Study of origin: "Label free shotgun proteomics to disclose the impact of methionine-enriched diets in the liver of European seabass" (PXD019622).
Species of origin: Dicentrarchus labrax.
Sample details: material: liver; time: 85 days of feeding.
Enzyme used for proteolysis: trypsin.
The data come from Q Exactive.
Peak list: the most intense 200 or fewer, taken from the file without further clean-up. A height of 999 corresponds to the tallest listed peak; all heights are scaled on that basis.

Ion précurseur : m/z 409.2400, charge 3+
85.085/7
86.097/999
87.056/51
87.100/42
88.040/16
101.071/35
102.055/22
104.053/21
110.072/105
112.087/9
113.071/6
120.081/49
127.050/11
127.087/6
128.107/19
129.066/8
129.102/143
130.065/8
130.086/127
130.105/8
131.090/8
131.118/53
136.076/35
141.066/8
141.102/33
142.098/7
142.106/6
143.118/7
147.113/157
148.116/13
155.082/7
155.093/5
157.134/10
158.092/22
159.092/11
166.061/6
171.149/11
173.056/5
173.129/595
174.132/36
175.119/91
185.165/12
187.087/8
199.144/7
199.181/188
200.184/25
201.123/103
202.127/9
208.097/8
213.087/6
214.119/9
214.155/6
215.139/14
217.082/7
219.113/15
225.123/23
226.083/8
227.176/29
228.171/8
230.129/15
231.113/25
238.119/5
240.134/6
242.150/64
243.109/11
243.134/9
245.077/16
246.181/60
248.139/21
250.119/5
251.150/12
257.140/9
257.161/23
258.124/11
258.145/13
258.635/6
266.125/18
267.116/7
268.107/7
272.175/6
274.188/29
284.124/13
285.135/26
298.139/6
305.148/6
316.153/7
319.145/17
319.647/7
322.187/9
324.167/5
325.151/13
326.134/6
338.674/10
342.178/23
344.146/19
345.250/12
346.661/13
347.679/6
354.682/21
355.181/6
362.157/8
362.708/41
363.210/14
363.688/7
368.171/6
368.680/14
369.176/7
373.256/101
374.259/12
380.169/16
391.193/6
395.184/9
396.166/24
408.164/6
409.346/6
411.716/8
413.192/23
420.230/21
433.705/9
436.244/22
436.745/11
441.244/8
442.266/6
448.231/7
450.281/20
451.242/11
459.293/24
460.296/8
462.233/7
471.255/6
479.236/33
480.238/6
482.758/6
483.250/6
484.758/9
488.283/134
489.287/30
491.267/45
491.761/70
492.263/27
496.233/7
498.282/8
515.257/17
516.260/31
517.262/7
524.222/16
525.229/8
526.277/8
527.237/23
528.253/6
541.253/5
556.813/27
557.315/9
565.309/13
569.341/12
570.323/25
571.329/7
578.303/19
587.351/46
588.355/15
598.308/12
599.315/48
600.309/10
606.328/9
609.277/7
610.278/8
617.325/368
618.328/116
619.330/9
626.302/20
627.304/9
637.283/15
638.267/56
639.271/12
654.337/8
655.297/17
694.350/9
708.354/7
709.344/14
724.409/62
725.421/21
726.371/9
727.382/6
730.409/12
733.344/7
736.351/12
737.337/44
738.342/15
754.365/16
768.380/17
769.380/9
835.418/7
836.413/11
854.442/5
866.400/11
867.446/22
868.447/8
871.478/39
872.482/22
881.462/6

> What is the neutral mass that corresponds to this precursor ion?
1224.698 Da, from (m/z − 1.00728) × 3.

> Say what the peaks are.
| m/z | ion |
|---|---|
| 86.10 | imm L/I |
| 173.13 | y3^2+ |
| 199.18 | a2 |
| 147.11 | y1 |
| 129.10 | y1-H2O |
| 130.09 | y1-NH3 |
| 110.07 | imm H |
| 491.76 | y8-NH3^2+ |
| 242.15 | LQ internal |
| 724.41 | y6 |
| 246.18 | y2 |
| 87.06 | imm N |
| 120.08 | imm F |
| 587.35 | y5 |
| 87.10 | imm L/I M+1 |
| 362.71 | y6^2+ |
| 871.48 | y7 |
| 101.07 | imm Q |
| 479.24 | HQNV internal |
| 227.18 | b2 |
| 492.26 | y8-NH3^2+ M+1 |
| 556.81 | y9^2+ |
| 285.14 | FH internal |
| 200.18 | a2 M+1 |
| 570.32 | y5-NH3 |
| 459.29 | y4 |
| 413.19 | QFH internal |
| 527.24 | FHQN internal |
| 342.18 | QNV internal |
| 872.48 | y7 M+1 |
| 436.24 | y7^2+ |
| 266.13 | HQ internal |
| 380.17 | HQN internal |
| 588.36 | y5 M+1 |
| 363.21 | y6^2+ M+1 |
| 148.12 | y1 M+1 |
| 345.25 | y3 |
| 171.15 | VV-CO internal |
| 243.11 | QN internal |
| 436.75 | y7^2+ M+1 |
| 214.12 | NV internal |
| 557.32 | y9^2+ M+1 |
| 257.14 | FH-CO internal |
| 526.28 | LQFH internal |
| 131.09 | y1-NH3 M+1 |
| 228.17 | y2-H2O |
| 460.30 | y4 M+1 |
| 130.11 | y1-H2O M+1 |
| 441.24 | QNVV internal |
| 571.33 | y5-NH3 M+1 |
| 199.14 | VV internal |
| 881.46 | b7 |
| 480.24 | HQNV internal M+1 |
| 442.27 | y4-NH3 |
| 214.16 | LQ-CO internal |
| 541.25 | QFHQ internal |

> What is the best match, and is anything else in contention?
LLQFHQNVVK - very strong
Probably co-isolated: SLEDVVR [z=2] - y1 175.12, b2 201.12, y2 274.19, y3 373.26, y4 488.28, y5 617.33, y6 730.41